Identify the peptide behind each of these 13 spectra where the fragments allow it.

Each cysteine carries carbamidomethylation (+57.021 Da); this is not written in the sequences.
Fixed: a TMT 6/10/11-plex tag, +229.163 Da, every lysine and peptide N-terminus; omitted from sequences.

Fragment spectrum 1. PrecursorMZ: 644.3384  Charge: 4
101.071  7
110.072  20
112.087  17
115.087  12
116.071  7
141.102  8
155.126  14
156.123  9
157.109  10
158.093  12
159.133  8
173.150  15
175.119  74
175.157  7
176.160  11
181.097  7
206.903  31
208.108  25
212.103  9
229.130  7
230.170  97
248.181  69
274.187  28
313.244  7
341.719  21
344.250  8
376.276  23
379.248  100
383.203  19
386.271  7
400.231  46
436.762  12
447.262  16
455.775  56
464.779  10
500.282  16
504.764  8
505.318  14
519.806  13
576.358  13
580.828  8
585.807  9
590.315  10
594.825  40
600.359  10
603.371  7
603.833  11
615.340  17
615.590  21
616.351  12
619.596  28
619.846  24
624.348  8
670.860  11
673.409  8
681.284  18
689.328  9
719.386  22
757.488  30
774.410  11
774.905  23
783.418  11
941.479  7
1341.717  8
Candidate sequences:
#1 RRGT(ph)LDQPPNQEDKPGAR as its M+1 isotope (prob. 0.99)
Modifications: phosphorylation on T4 | Backbone bonds with an ion: 8 of 17 | Measured neutral mass: 2573.324 Da (M+1 peak)
Peak annotations: 101.071 imm(Q), 112.087 imm(R-NH3), 157.109 y1-H2O+, 158.093 y1-NH3+, 175.119 y1+, 212.103 internal-PN, 229.130 y2-NH3+, 230.170 whole tag, 341.719 b4-H3PO4++, 379.248 y5++, 383.203 y4-NH3+, 386.271 b1+, 400.231 y4+, 436.762 y6++, 455.775 b6-H3PO4++, 504.764 b6++, 519.806 b7-H3PO4++, 619.596 parent-H3PO4++++, 619.846 parent-H3PO4++++ isotope, 670.860 y10++, 681.284 internal-PPNQED, 719.386 y11++, 757.488 y5+, 774.410 y12-H2O++, 774.905 y12-NH3++, 783.418 y12++, 941.479 internal-PNQEDK

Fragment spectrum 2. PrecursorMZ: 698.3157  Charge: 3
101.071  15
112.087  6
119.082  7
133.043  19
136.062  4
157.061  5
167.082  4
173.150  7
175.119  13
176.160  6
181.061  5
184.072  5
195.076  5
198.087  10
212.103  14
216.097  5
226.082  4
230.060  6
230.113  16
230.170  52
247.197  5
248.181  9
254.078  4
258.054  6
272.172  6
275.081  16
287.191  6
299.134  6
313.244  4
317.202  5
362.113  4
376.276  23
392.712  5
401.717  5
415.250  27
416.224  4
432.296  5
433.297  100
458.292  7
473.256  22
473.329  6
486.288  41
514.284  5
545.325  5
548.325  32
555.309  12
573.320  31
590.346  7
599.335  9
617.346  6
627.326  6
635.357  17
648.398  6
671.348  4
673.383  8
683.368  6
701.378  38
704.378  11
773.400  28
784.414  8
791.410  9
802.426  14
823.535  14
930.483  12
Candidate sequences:
#1 GQASQTQCNSS(ph)SDGK (prob. 0.65)
#2 GQASQTQCNS(ph)SSDGK (prob. 0.20)
#3 GQASQTQCNSSS(ph)DGK (prob. 0.10)
Positional isomers that this scan does not fully resolve.
Measured neutral mass: 2091.925 Da
Peak annotations for the leading candidate: 101.071 imm(Q), 133.043 imm(C(cam)), 198.087 internal-SQ-H2O, 212.103 internal-QT-H2O, 216.097 internal-SQ, 230.113 internal-QT, 230.170 whole tag, 275.081 internal-CN, 287.191 b1+, 362.113 internal-CNS, 376.276 y1+, 415.250 b2+, 433.297 y2+, 458.292 a3+, 486.288 b3+, 545.325 a4+, 548.325 y3+, 555.309 b4-H2O+, 573.320 b4+, 617.346 y4-H2O+, 635.357 y4+, 673.383 a5+, 683.368 b5-H2O+, 701.378 b5+, 704.378 y5-H3PO4+, 784.414 b6-H2O+, 791.410 y6-H3PO4+, 802.426 b6+, 930.483 b7+

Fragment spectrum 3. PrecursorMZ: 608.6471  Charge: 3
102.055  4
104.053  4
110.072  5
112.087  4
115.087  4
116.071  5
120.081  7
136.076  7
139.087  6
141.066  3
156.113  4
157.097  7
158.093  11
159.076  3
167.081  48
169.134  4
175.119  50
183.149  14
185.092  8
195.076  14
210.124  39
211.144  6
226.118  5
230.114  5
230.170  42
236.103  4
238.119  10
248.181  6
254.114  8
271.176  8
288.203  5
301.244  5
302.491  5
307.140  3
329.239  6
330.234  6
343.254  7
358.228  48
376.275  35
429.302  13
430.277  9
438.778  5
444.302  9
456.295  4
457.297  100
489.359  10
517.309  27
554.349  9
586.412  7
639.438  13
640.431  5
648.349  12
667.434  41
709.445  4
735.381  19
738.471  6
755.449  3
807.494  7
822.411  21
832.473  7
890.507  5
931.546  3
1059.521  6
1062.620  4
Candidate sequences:
#1 QVPLAS(ph)PSSMSAALR (prob. 0.99)
Modifications: phosphorylation on S6 | Mass error: -1.1 ppm | Backbone bonds with an ion: 12 of 14 | Measured neutral mass: 1822.919 Da
Peak annotations: 104.053 imm(M), 112.087 imm(R-NH3), 141.066 internal-SA-H2O, 157.097 internal-PS-CO, 158.093 y1-NH3+, 159.076 internal-SA, 167.081 internal-PS-H2O, 175.119 y1+, 183.149 internal-PL-CO, 185.092 internal-PS, 211.144 internal-PL, 230.114 internal-SAA, 230.170 whole tag, 271.176 y2-NH3+, 288.203 y2+, 330.234 a1+, 358.228 b1+, 429.302 a2+, 430.277 y4+, 457.297 b2+, 517.309 y5+, 554.349 b3+, 639.438 a4+, 640.431 a4+ isotope, 648.349 y6+, 667.434 b4+, 735.381 y7+, 738.471 b5+, 807.494 b6-H3PO4+, 822.411 y8+, 1059.521 y11-H3PO4+

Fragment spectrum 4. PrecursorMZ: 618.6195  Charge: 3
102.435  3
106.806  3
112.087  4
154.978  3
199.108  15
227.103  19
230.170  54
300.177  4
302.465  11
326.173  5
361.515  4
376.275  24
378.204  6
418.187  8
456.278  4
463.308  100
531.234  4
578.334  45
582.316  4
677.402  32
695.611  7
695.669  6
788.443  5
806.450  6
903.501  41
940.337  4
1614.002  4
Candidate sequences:
#1 SRS(ph)GSS(ph)PEVDSK (prob. 0.50)
#2 S(ph)RSGSS(ph)PEVDSK (prob. 0.25)
#3 SRSGS(ph)S(ph)PEVDSK (prob. 0.10)
#4 SRS(ph)GS(ph)SPEVDSK (prob. 0.10)
Positional isomers that this scan does not fully resolve.
Measured neutral mass: 1852.837 Da
Peak annotations for the leading candidate: 112.087 imm(R-NH3), 199.108 internal-PE-CO, 227.103 internal-PE, 230.170 whole tag, 300.177 b4-H3PO4++, 326.173 internal-PEV, 376.275 y1+, 456.278 b2-NH3+, 463.308 y2+, 578.334 y3+, 677.402 y4+, 788.443 y5-H2O+, 806.450 y5+, 903.501 y6+

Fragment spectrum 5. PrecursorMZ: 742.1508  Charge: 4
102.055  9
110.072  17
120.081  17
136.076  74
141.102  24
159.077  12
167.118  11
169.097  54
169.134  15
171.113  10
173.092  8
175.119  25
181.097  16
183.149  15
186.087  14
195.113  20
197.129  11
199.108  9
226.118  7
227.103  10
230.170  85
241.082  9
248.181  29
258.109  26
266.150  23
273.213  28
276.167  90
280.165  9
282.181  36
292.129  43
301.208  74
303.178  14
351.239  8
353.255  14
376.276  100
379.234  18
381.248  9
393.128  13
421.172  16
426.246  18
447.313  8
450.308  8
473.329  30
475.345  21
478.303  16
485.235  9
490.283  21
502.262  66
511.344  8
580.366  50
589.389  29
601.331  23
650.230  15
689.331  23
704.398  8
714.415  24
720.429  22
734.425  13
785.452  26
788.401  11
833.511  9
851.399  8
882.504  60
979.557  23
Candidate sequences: no confident match
Measured neutral mass: 2964.574 Da

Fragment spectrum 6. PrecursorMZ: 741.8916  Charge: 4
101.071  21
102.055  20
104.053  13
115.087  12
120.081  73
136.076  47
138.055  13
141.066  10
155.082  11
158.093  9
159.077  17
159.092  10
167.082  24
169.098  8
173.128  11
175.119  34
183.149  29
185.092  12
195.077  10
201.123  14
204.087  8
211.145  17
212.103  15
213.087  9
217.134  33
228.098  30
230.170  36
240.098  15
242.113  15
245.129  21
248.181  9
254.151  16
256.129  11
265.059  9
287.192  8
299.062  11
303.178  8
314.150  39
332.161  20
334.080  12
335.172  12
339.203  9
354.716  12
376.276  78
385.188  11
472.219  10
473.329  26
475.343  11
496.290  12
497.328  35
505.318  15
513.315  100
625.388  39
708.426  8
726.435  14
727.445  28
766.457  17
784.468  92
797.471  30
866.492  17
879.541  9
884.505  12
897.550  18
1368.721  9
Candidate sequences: unknown
Measured neutral mass: 2963.537 Da

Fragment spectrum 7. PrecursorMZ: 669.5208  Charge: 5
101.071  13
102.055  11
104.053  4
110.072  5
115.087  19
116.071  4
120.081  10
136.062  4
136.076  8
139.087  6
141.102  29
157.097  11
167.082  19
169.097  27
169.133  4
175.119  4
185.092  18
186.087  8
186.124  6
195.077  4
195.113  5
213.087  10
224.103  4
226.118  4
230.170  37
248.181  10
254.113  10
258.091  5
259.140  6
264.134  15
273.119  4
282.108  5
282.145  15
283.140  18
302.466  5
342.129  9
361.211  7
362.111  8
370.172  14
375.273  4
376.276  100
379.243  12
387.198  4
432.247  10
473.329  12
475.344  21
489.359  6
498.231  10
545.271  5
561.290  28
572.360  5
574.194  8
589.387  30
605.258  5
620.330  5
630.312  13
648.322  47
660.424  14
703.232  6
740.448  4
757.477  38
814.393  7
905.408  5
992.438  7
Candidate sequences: unidentified
Measured neutral mass: 3342.568 Da

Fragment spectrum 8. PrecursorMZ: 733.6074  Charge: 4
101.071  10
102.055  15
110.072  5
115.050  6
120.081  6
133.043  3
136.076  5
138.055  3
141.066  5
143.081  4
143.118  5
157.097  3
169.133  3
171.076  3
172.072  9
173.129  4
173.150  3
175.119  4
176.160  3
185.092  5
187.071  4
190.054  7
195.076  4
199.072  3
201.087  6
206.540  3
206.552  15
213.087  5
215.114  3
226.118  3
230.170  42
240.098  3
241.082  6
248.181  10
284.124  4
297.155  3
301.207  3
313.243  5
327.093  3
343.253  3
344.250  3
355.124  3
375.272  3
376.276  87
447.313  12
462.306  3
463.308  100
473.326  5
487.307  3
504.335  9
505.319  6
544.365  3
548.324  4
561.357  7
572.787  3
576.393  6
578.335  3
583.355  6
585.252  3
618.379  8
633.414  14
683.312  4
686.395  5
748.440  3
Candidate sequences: no confident match
Measured neutral mass: 2930.400 Da

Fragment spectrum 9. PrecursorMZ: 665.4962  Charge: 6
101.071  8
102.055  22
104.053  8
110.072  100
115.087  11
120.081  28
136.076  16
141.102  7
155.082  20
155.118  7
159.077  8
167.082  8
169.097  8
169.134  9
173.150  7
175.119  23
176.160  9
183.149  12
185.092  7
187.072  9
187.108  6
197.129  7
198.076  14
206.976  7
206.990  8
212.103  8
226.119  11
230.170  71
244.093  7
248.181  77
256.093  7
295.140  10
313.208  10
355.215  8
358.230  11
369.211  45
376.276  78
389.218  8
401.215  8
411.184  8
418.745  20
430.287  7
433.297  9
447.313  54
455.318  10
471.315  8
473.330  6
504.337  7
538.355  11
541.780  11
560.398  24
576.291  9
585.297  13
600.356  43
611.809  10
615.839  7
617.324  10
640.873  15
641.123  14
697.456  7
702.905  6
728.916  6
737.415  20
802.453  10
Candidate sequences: no peptide assigned
Measured neutral mass: 3986.934 Da

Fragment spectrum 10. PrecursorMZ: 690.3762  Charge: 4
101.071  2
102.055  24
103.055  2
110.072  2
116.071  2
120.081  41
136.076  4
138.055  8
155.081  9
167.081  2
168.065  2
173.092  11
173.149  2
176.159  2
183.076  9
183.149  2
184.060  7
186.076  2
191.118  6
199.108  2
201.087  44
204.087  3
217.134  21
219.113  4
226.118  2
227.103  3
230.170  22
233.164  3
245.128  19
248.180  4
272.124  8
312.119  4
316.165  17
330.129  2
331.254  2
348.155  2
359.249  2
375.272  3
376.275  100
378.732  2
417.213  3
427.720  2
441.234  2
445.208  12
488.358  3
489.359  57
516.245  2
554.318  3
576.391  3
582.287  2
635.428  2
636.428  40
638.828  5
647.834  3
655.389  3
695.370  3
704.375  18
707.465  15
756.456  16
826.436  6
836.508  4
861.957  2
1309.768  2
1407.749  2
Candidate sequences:
#1 SLSRT(ph)PETLLPFAEAEAFLK (prob. 0.85)
#2 SLS(ph)RTPETLLPFAEAEAFLK (prob. 0.05)
#3 S(ph)LSRTPETLLPFAEAEAFLK (prob. 0.05)
Positional isomers that this scan does not fully resolve.
Modifications: phosphorylation on T5 | Mass error: -0.1 ppm | Backbone bonds with an ion: 10 of 19 | Measured neutral mass: 2757.476 Da
Peak annotations for the leading candidate: 102.055 imm(E), 120.081 imm(F), 173.092 internal-AE-CO, 183.076 internal-AE-H2O, 191.118 internal-FA-CO, 199.108 internal-PE-CO, 201.087 internal-AE, 217.134 internal-PF-CO, 219.113 internal-FA, 227.103 internal-PE, 230.170 whole tag, 245.128 internal-PF, 272.124 internal-AEA, 312.119 internal-EAE-H2O, 316.165 internal-PFA, 330.129 internal-EAE, 348.155 internal-FAE, 359.249 y1-NH3+, 376.275 y1+, 378.732 b5-H3PO4++, 427.720 b5++, 441.234 internal-PETL, 445.208 internal-PFAE, 489.359 y2+, 516.245 internal-PFAEA, 554.318 y8++, 582.287 b8-H2O++, 636.428 y3+, 638.828 b9-H2O++, 647.834 b9++, 695.370 b10-H2O++, 704.375 b10++, 707.465 y4+, 756.456 b5-H3PO4+, 826.436 b12++, 836.508 y5+, 861.957 b13++, 1309.768 b10-H3PO4+, 1407.749 b10+

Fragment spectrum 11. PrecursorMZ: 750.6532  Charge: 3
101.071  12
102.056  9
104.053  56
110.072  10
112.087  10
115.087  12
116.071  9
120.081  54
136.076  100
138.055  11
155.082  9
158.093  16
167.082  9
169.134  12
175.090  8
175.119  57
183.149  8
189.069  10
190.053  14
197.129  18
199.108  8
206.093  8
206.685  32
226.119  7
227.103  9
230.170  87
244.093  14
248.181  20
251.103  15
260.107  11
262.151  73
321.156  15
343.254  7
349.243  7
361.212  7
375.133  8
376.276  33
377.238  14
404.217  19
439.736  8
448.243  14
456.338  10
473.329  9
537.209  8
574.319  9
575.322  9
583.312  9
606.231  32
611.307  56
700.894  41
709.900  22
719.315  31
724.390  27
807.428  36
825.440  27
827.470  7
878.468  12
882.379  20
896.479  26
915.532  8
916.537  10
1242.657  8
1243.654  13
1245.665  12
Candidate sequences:
#1 MSYLTAMGADYLS(ph)CDSR (prob. 0.99)
Modifications: phosphorylation on S13 | Mass error: -1.3 ppm | Backbone bonds with an ion: 9 of 16 | Measured neutral mass: 2248.938 Da
Peak annotations: 104.053 imm(M), 112.087 imm(R-NH3), 136.076 imm(Y), 158.093 y1-NH3+, 175.119 y1+, 189.069 internal-MG, 230.170 whole tag, 244.093 internal-GAD, 251.103 internal-SY, 260.107 y4-H2O++, 262.151 y2+, 361.212 b1+, 375.133 internal-MGAD, 448.243 b2+, 537.209 y4+, 583.312 a3+, 606.231 y5-H3PO4+, 611.307 b3+, 719.315 y6-H3PO4+, 724.390 b4+, 807.428 b5-H2O+, 825.440 b5+, 878.468 b6-H2O+, 882.379 y7-H3PO4+, 896.479 b6+

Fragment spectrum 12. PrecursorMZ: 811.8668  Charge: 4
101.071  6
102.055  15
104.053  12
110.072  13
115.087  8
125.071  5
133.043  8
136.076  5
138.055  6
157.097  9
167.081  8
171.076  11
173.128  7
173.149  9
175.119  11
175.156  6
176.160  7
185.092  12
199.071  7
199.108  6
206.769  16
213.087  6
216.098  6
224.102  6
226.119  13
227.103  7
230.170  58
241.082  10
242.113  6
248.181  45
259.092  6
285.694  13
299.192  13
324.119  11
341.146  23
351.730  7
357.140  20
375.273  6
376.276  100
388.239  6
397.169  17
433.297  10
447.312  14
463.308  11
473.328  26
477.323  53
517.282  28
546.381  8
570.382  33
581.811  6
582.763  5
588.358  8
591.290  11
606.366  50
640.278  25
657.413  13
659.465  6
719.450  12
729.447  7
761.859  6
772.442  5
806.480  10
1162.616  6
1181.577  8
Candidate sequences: unknown
Measured neutral mass: 3243.438 Da

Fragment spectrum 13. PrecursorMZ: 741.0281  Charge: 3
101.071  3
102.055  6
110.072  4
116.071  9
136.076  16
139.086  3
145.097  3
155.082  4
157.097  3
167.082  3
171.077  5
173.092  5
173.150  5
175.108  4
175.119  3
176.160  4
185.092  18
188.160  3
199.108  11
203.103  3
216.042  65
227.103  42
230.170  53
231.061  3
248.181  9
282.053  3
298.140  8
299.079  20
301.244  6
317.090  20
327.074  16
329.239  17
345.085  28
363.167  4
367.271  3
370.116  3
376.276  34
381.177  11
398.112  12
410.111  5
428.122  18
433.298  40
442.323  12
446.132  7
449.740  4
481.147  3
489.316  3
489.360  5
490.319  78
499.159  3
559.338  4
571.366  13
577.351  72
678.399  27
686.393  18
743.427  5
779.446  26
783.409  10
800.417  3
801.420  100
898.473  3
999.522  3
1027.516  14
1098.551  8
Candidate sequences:
#1 VLEDDPEAT(ph)YTTSGGK (prob. 0.85)
#2 VLEDDPEATY(ph)TTSGGK (prob. 0.10)
Positional isomers that this scan does not fully resolve.
Modifications: phosphorylation on T9 | Mass error: +0.9 ppm | Backbone bonds with an ion: 14 of 15 | Measured neutral mass: 2220.062 Da
Peak annotations for the leading candidate: 102.055 imm(E), 136.076 imm(Y), 175.108 internal-TT-CO, 185.092 internal-TT-H2O, 199.108 internal-PE-CO, 203.103 internal-TT, 227.103 internal-PE, 230.170 whole tag, 231.061 internal-DD, 298.140 internal-PEA, 301.244 a1+, 317.090 internal-T(ph)Y-CO, 327.074 internal-T(ph)Y-H2O, 329.239 b1+, 345.085 internal-T(ph)Y, 376.276 y1+, 428.122 internal-T(ph)YT-H2O, 433.298 y2+, 442.323 b2+, 446.132 internal-T(ph)YT, 490.319 y3+, 559.338 y4-H2O+, 571.366 b3+, 577.351 y4+, 678.399 y5+, 686.393 b4+, 779.446 y6+, 783.409 b5-H2O+, 801.420 b5+, 898.473 b6+, 999.522 a7+, 1027.516 b7+, 1098.551 b8+

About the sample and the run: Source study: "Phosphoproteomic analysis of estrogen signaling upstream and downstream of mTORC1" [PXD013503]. Organism: Homo sapiens. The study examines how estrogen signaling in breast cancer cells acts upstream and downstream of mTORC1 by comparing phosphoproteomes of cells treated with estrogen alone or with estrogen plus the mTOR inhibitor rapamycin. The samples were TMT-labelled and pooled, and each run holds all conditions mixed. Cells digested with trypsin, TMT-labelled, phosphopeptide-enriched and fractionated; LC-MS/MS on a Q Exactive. Note that the instrument was Q Exactive.